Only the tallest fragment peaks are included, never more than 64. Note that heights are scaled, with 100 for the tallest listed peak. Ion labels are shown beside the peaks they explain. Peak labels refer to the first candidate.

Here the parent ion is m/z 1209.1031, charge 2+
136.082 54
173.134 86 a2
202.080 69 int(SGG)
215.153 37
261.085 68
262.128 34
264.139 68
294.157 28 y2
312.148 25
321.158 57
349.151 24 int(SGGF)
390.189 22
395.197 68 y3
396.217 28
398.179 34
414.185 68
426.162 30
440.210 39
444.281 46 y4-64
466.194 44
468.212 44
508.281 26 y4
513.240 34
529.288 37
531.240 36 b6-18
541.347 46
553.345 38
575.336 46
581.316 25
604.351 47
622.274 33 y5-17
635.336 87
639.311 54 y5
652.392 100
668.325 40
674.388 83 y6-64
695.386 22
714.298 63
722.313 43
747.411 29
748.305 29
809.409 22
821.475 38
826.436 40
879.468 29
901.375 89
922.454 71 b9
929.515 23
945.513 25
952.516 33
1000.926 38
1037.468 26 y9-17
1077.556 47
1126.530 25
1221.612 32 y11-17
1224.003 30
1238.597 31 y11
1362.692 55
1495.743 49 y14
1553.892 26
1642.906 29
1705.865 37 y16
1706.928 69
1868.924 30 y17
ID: SLSGGFYPISGILANDSVMLTM[+15.9949]K, 0.90
PTMs: oxidation on M22; Elemental formula: C107H173N25O34S2; Monoisotopic mass: 2416.2018 Da; Source protein: Ornithine aminotransferase, mitochondrial (410582, A0A7M7IW91); Protein's organism: Apis mellifera; Observed mass: 2416.192 Da; Order not fixed by the main ion series: S1-F6, P8-I9, S10-I12, L13-V18, M22-K23

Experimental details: Taxonomy: Apis mellifera. Sample details: material: sperm; time: adult male, 2-3 weeks after emergence; method: MudPIT, strong cation exchange then C18, Agilent QTOF. Peptides were generated by digestion with trypsin.